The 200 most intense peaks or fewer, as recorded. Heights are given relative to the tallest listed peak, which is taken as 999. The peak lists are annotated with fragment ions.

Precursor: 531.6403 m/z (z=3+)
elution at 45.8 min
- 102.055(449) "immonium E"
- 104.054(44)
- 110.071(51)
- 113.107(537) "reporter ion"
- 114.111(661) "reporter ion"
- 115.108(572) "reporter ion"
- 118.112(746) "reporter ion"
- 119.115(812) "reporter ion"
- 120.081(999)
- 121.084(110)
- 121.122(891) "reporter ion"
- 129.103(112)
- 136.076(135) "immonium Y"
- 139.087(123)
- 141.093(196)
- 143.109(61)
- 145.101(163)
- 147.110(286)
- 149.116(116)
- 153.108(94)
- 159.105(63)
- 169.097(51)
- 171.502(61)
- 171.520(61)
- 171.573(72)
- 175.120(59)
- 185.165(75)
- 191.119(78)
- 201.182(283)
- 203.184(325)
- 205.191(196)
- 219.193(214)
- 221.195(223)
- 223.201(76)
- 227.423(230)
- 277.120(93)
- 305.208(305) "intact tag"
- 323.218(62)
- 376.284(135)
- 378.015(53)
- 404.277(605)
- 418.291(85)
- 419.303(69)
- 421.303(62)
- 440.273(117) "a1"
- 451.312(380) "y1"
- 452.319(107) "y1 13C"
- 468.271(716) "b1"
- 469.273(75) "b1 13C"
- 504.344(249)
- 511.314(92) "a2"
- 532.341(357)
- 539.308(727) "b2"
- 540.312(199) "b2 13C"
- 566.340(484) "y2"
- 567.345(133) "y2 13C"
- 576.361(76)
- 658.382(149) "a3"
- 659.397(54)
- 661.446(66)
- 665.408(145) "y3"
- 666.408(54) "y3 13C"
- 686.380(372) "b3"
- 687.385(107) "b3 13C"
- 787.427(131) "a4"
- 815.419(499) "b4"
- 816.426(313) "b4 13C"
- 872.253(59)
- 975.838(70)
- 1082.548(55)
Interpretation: [+304.2054]-YAFELVDK[+304.2054] (99%)
PTMs: an iTRAQ 8-plex tag on the N-terminus and an iTRAQ 8-plex tag on K8 | Precursor mass error: -5.0 ppm | Share of listed intensity explained: 60% | Source protein: Zinc finger protein 148 (ZNF148, A0A452F389) | Location: 425-432 | Taxon: Capra hircus | Neutral mass: 1591.899 Da | Order taken from the database: none

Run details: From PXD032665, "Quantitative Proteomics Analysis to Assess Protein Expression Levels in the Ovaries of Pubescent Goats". Sample source (organism): Capra hircus. Sample details: strain: Anhui white goat; material: ovary; itraq mix: prepubertal and pubertal ovaries. The peptides result from digestion with trypsin. Measured on Q Exactive HF.